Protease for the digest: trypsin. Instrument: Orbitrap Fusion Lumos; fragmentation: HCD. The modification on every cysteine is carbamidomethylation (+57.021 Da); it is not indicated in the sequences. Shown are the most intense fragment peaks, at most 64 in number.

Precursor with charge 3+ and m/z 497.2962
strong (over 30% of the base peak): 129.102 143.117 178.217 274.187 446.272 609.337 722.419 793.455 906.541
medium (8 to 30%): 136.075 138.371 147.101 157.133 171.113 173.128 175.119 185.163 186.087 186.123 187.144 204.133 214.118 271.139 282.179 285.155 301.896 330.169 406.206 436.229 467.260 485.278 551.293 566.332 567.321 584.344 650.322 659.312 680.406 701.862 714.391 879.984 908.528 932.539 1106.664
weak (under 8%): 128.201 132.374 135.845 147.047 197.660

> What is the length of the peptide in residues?
It has 13 residues.

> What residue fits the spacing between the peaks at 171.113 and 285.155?
The gap is 114.042, which matches asparagine (N), residue mass 114.043.

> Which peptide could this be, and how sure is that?
1) VANVSLLALYK(gg)GK (almost certain, 99%)

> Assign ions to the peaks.
129.102 y1-H2O, 136.075 imm(Y), 143.117 a2, 171.113 b2, 186.087 internal AN, 186.123 y2-H2O, 204.133 y2, 214.118 internal NV, 285.155 b3, 406.206 internal YK(gg), 446.272 y3, 566.332 b6-H2O, 567.321 b6-NH3, 584.344 b6, 609.337 y4, 680.406 b7-NH3, 722.419 y5, 793.455 y6, 906.541 y7, 1106.664 y9

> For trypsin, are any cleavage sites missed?
None were missed.